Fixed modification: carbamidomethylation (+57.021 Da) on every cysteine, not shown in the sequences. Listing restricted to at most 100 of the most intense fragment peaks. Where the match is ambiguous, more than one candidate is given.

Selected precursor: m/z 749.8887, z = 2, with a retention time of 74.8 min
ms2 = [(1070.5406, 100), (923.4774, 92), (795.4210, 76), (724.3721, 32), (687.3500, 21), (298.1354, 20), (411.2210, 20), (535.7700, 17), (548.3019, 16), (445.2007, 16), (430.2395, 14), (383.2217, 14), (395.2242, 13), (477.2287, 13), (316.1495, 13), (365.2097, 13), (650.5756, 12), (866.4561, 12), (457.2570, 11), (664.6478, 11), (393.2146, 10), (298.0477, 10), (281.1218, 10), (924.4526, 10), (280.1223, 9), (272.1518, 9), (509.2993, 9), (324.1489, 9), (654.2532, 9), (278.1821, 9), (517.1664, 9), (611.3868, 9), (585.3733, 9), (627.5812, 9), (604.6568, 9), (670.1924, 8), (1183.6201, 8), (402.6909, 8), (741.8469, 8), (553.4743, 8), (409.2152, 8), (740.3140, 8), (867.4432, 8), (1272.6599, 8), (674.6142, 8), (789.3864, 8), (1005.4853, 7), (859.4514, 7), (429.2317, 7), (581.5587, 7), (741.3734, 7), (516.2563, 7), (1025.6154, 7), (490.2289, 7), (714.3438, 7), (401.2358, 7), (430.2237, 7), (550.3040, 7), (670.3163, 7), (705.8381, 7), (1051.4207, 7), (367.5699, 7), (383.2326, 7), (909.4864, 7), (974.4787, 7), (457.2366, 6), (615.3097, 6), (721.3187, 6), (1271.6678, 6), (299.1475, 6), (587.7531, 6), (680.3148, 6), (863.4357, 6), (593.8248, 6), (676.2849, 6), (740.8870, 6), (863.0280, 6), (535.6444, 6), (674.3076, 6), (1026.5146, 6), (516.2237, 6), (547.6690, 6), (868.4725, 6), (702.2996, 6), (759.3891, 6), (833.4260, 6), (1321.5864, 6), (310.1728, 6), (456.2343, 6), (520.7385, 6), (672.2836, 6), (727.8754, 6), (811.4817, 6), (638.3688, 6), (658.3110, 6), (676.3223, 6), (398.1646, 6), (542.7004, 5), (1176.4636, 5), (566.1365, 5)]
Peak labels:
m/z 1070.5406: y10
m/z 923.4774: y9
m/z 795.4210: y7
m/z 724.3721: y6
m/z 298.1354: b3-H2O
m/z 411.2210: b4-H2O
m/z 535.7700: y10 2+
m/z 395.2242: y3
m/z 477.2287: int(SELF)
m/z 316.1495: b3
m/z 866.4561: y8
m/z 1183.6201: y11
m/z 429.2317: b4
m/z 741.3734: parent-NH3 2+
m/z 401.2358: a4
m/z 615.3097: b6-H2O
m/z 740.8870: parent-H2O 2+
Peptide: EVSIFGAASELFTK (90%)
Formula: C69H107N15O22 | Theoretical neutral mass: 1497.7715 Da | Error: -5.8 ppm | Intensity explained: 41% | Neutral mass: 1497.763 Da

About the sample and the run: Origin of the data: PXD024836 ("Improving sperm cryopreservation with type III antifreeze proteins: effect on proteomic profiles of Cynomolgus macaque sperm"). The sample: organism: Macaca fascicularis; material: sperm. Enzymatic digestion was performed using trypsin. Data acquired on timsTOF Pro.